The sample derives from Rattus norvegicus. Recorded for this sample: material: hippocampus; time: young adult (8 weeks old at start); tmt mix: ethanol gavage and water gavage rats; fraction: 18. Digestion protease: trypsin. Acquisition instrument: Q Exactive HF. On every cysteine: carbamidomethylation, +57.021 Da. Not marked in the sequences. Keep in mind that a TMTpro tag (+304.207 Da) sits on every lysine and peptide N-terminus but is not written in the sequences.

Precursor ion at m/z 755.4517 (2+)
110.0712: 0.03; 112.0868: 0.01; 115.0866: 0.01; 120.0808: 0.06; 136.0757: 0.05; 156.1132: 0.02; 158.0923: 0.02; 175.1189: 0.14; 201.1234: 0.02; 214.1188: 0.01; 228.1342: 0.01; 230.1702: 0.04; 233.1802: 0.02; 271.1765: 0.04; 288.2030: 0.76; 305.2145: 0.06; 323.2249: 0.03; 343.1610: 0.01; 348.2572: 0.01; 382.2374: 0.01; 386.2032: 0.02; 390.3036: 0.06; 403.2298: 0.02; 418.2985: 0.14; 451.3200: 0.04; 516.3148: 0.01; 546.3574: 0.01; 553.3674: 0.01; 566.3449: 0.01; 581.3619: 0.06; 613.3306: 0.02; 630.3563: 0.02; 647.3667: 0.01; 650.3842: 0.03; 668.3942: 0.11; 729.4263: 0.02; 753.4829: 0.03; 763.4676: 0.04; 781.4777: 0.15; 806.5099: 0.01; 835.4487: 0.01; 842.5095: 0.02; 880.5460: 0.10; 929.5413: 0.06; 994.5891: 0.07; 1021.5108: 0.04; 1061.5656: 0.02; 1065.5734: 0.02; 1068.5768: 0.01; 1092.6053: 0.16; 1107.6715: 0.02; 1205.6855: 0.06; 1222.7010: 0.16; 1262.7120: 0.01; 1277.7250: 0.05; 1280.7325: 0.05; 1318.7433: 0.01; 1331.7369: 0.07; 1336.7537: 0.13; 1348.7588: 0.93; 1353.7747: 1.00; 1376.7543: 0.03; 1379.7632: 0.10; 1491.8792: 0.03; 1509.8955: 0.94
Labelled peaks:
* 1509.8955 = parent
* 288.2030 = y2
* 1092.6053 = y9
* 1222.7010 = b8
* 781.4777 = b4
* 175.1189 = y1
* 418.2985 = b1
* 668.3942 = b3
* 880.5460 = b5
* 994.5891 = b6
* 929.5413 = y8
* 305.2145 = cleaved tag
* 581.3619 = b2
* 390.3036 = a1
* 136.0757 = imm(Y)
* 271.1765 = y2-NH3
* 763.4676 = b4-H2O
* 650.3842 = b3-H2O
* 753.4829 = a4
* 842.5095 = y7
* 158.0923 = y1-NH3
* 630.3563 = y5
* 729.4263 = y6
* 403.2298 = y3
* 1107.6715 = b7
* 613.3306 = y5-NH3
* 386.2032 = y3-NH3
* 343.1610 = internal NLD
* 553.3674 = a2
* 112.0868 = imm(R-NH3)
* 516.3148 = y4
Rank 1: LYSLVNLDLR
Conf.: 0.99
Mods: only the fixed ones
Chemical formula: C63[13C]7H117N15[15N]2O19
Mass error: +0.1 ppm
Share of listed intensity explained: 53%
Bonds covered: 9 of 9
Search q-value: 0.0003
Protein match: Nischarin (Nisch, Q4G017)
Protein positions: 377-386
Protein's organism: Rattus norvegicus